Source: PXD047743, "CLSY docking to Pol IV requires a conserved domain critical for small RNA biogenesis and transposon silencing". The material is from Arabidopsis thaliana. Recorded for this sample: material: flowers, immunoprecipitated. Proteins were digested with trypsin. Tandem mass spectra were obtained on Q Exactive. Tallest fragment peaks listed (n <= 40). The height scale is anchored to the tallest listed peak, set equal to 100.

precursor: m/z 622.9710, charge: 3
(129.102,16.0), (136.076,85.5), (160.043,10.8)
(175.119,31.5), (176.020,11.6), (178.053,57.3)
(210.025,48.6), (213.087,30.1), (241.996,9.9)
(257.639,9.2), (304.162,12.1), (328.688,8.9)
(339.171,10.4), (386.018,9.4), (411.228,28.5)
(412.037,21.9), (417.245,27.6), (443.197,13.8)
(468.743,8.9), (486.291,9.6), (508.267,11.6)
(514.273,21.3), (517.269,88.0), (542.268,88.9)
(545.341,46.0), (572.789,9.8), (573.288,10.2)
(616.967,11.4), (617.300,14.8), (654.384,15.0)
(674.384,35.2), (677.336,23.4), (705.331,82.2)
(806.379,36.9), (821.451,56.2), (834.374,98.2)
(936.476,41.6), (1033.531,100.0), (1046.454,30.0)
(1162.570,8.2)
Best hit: NRDGVYEPDFEKLER (confidence 99%)
Chemical formula: C81H123N23O28 | Error: +0.2 ppm | Bond coverage: 11 of 14 | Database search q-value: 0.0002 | Neutral mass: 1865.891 Da
Peak identities:
y1 175.119
y2 304.162
y3 417.245
y4 545.341
y5 674.384
y6 821.451
y6++ 411.228
y7 936.476
y7++ 468.743
y8 1033.531
y8++ 517.269
y9 1162.570
b4 443.197
b5 542.268
b6 705.331
b7 834.374
b9 1046.454
y5-H2O++ 328.688
y8-H2O++ 508.267
y9-H2O++ 572.789
a5 514.273
a6 677.336
a7 806.379
precursor-H2O+++ 616.967
precursor-NH3+++ 617.300
int PD 213.087
imm. Y 136.076
y9-H2O++ iso1 573.288